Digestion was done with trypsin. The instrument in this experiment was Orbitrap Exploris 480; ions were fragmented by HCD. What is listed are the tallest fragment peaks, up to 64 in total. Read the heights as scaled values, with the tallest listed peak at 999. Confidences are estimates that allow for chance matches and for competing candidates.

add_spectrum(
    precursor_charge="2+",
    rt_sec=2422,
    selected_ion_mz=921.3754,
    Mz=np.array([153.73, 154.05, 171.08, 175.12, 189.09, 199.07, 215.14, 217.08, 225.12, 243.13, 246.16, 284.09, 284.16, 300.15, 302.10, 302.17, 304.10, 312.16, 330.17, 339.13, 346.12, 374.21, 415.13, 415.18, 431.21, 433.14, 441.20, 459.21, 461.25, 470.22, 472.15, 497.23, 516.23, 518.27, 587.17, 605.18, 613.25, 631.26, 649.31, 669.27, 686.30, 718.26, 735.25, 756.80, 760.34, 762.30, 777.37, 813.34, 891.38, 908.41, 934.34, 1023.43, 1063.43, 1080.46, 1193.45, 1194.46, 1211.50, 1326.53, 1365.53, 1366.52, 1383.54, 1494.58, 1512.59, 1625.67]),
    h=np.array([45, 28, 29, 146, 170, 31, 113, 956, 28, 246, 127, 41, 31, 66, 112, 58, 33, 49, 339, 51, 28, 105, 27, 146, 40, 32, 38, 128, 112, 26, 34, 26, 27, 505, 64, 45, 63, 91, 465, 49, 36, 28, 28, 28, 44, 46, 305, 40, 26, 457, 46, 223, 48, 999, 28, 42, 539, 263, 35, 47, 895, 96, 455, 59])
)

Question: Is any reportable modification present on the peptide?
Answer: No, there is none to report.

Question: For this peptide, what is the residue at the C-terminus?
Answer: R, that is, arginine.

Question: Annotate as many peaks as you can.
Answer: 175.12 is y1, 246.16 is y2, 374.21 is y3, 461.25 is y4, 518.27 is y5, 649.31 is y6, 777.37 is y7, 908.41 is y8, 1023.43 is y9, 1080.46 is y10, 1211.50 is y11, 1326.53 is y12, 1383.54 is y13, 1512.59 is y14, 756.80 is y14²⁺, 1625.67 is y15, 813.34 is y15²⁺, 217.08 is b2, 330.17 is b3, 459.21 is b4, 516.23 is b5, 631.26 is b6, 762.30 is b7, 934.34 is b9, 1193.45 is b11, 760.34 is y7-NH3, 891.38 is y8-NH3, 1063.43 is y10-NH3, 1194.46 is y11-NH3, 1365.53 is y13-H2O, 1366.52 is y13-NH3, 1494.58 is y14-H2O, 199.07 is b2-H2O, 312.16 is b3-H2O, 441.20 is b4-H2O, 189.09 is a2, 302.17 is a3, 431.21 is a4, 215.14 is int(EI-CO), 225.12 is int(EI-H2O), 243.13 is int(EI), 284.09 is int(EGD-H2O), 300.15 is int(IEG), 302.10 is int(EGD), 304.10 is int(GDM), 415.18 is int(IEGD), 433.14 is int(EGDM)

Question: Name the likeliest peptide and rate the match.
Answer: SEIEGDMGDMQMGSQAR
Probability correct: 0.99

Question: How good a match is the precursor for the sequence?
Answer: Computed m/z 921.3768, giving -1.5 ppm error.

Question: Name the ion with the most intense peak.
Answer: The peak at m/z 1080.46 comes from y10, that is, the last 10 residues (GDMQMGSQAR), charge 1+.

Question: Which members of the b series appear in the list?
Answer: b2, b3, b4, b5, b6, b7, b9 and b11.